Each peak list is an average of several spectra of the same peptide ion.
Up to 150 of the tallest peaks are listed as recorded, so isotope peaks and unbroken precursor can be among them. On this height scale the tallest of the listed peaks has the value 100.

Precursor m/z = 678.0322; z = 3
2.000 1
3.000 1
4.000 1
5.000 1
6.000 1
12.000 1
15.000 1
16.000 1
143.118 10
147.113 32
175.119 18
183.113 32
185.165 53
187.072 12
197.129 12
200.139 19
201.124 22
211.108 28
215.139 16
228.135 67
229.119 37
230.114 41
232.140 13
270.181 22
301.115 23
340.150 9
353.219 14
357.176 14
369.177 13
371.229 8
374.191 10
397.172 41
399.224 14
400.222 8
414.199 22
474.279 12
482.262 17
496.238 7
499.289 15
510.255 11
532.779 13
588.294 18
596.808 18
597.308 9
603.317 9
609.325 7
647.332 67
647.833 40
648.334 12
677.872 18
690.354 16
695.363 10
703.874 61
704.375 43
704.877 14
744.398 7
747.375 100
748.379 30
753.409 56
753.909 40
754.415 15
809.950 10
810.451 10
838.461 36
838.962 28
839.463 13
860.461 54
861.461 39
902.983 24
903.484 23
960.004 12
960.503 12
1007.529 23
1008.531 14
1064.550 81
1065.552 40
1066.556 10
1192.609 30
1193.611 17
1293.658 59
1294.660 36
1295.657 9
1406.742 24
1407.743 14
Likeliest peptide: LNEGLVITQGFIGSENKGR - 0.99
Formula: C88H146N26O29; Theoretical neutral mass: 2031.0749 Da; Share of listed intensity explained: 85%; Bonds covered: 17 of 18; Protein: Lysine-sensitive aspartokinase 3 (lysC, P08660); Protein positions: 174-192
Ions assigned: y7 at 747.375, y10 at 1064.550, y12^2 at 647.332, b2 at 228.135, y13^2 at 703.874, y12 at 1293.658, y14^2 at 753.409, y8 at 860.461, y13^2 M+1 at 704.375, int TQ at 230.114, b4-17 at 397.172, y10 M+1 at 1065.552, y12^2 M+1 at 647.833, y14^2 M+1 at 753.909, y8 M+1 at 861.461, y16^2 at 838.461, y12 M+1 at 1294.660, y7 M+1 at 748.379, y11 at 1192.609, y16^2 M+1 at 838.962, b2-17 at 211.108, y17^2 at 902.983, y13 at 1406.742, y9 at 1007.529, int NEG at 301.115, y17^2 M+1 at 903.484, b4 at 414.199, int GLV at 270.181, a2 at 200.139, y11-17^2 at 588.294, y11^2 at 596.808, y1 at 175.119, y11 M+1 at 1193.611, y6 at 690.354, int IT at 215.139, y14^2 M+2 at 754.415, int EGLV at 399.224, b3 at 357.176, y13^2 M+2 at 704.877, y13 M+1 at 1407.743, y9 M+1 at 1008.531, y10^2 at 532.779, y16^2 M+2 at 839.463, y2 at 232.140, y18^2 M+1 at 960.503, int IT-18 at 197.129, y12^2 M+2 at 648.334, y18^2 at 960.004, y4 at 474.279, int EG at 187.072, b5-17 at 510.255, y13-17^2 at 695.363, y7^2 at 374.191, y10 M+2 at 1066.556, y15^2 at 809.950, y15^2 M+1 at 810.451, y11^2 M+1 at 597.308, y5 at 603.317, y12 M+2 at 1295.657, b3-17 at 340.150, int ITQG at 400.222, b6-17 at 609.325, y14-18^2 at 744.398

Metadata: Organism(s): Escherichia coli. The experiment used HCD for fragmentation.